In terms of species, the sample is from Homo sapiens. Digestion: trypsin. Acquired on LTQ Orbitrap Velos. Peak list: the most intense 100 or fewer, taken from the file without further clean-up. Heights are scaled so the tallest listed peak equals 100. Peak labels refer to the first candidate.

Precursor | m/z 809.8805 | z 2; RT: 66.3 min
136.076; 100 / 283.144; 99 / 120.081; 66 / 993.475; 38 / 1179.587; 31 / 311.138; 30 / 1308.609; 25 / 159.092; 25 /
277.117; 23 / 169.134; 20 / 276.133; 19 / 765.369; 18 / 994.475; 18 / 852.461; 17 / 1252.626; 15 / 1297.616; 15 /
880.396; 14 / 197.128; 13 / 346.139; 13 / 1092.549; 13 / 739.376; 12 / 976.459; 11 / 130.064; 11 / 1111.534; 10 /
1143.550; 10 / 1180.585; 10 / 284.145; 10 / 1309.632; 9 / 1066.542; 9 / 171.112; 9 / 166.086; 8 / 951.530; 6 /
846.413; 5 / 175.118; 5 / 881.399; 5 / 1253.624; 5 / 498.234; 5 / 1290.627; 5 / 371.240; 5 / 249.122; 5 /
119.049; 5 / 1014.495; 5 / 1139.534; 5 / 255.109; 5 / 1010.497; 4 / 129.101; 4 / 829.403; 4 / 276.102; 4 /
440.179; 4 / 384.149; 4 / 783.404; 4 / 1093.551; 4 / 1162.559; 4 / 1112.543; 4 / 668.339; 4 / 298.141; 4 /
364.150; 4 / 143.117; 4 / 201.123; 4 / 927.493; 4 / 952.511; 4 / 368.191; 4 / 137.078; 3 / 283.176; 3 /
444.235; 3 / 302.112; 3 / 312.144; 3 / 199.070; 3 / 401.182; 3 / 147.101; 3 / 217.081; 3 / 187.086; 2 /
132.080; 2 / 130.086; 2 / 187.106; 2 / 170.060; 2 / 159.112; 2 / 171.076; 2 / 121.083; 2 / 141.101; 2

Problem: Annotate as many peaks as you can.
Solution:
m/z 120.081: F immonium
m/z 121.083: F immonium isotope
m/z 136.076: Y immonium
m/z 137.078: Y immonium isotope
m/z 159.092: W immonium
m/z 159.112: internal SV-CO
m/z 166.086: y1
m/z 187.106: internal SV
m/z 199.070: internal ES-H2O
m/z 217.081: internal ES
m/z 276.133: y2-H2O
m/z 277.117: y2-NH3
m/z 283.144: a2
m/z 284.145: a2 isotope
m/z 311.138: b2
m/z 312.144: b2 isotope
m/z 346.139: internal FES-H2O
m/z 364.150: internal FES
m/z 440.179: b3
m/z 739.376: b6
m/z 765.369: y5
m/z 880.396: y6
m/z 881.399: y6 isotope
m/z 976.459: y7-NH3
m/z 993.475: y7
m/z 994.475: y7 isotope
m/z 1010.497: b8
m/z 1092.549: y8
m/z 1093.551: y8 isotope
m/z 1139.534: b9
m/z 1162.559: y9-NH3
m/z 1179.587: y9
m/z 1180.585: y9 isotope
m/z 1290.627: y10-H2O
m/z 1308.609: y10

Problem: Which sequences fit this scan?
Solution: YFESVLDREWQF (confident, 99%)

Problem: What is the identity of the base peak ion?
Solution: m/z: 136.076 | Ion: Y immonium | Description: the immonium ion of tyrosine